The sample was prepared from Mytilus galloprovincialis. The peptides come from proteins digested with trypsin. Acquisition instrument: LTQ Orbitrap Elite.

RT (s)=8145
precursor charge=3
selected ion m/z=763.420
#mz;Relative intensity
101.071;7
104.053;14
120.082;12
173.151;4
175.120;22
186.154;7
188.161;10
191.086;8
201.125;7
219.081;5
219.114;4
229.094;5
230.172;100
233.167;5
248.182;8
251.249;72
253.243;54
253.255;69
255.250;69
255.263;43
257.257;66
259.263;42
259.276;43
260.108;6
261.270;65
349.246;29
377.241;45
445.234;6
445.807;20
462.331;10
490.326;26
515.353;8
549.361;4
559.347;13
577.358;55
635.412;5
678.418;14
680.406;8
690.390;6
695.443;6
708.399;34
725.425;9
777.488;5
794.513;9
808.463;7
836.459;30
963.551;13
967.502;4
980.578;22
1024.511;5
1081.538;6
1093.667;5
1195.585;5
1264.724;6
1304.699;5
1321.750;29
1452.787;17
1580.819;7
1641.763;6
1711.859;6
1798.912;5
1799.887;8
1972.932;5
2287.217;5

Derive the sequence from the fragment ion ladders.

For the precursor at m/z 763.420 in charge state 3+, the neutral mass is 2287.238 Da.

y ions read from the C-terminal end; the starting point is water plus a proton (19.018):
y1 175.120: +156.102 = R
y3 695.443: +520.323 = tentatively K(+229.16) + Y, order unknown
y4 794.513: +99.070 = V
y 980.578: +186.065 = tentatively W, or A + D, or E + G, order unknown
y 1093.667: +113.089 = L/I
y 1264.724: +171.057 = tentatively G + N, order unknown
y 1321.750: +57.026 = G
y 1452.787: +131.037 = M
y 1798.912: +346.125 = tentatively C(+57.02) + W, order unknown
Last y ion to MH+: 489.33 = tentatively F + L/I, after taking off the terminal +229.16, order unknown

The b ions, taken from the N-terminus, build up from a proton (1.007):
b1 377.241: +376.234 = F with the terminal +229.16
b2 490.326: +113.085 = L/I
b3 577.358: +87.032 = S
b4 708.399: +131.041 = M
b5 836.459: +128.060 = Q
b6 967.502: +131.043 = M
b7 1024.511: +57.009 = G
b8 1081.538: +57.027 = G
b9 1195.585: +114.047 = N

The steps fix [TMT6plex]-FLSMQMGGNL[gap 186.065]V[gap 520.323]R, where a mass stands for residues that they leave open. Each L may be isoleucine.

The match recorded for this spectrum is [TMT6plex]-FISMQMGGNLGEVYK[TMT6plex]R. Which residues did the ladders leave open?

GE accounts for the 186.065 gap (calc. 186.064).
YK[TMT6plex] accounts for the 520.323 gap (calc. 520.321).
Total: 2287.222 Da calculated, 2287.238 Da from the precursor.

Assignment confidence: very high, 99%
Peak identities: 230.172 intact tag | 577.358 b3 | 377.241 b1 | 708.399 b4 | 836.459 b5 | 349.246 a1 | 1321.750 y10 | 490.326 b2 | 980.578 y6 | 175.120 y1 | 1452.787 y11 | 104.053 Imm-M | 678.418 y3-NH3 | 559.347 b3-H2O | 963.551 y6-NH3 | 120.082 Imm-F | 462.331 a2 | 794.513 y4 | 515.353 y2-NH3 | 680.406 a4 | 808.463 a5 | 101.071 Imm-Q | 1081.538 b8 | 1264.724 y9 | 690.390 b4-H2O | 695.443 y3 | 1024.511 b7 | 229.094 GGN internal | 777.488 y4-NH3 | 1798.912 y14 | 1093.667 y7 | 1195.585 b9 | 549.361 a3 | 967.502 b6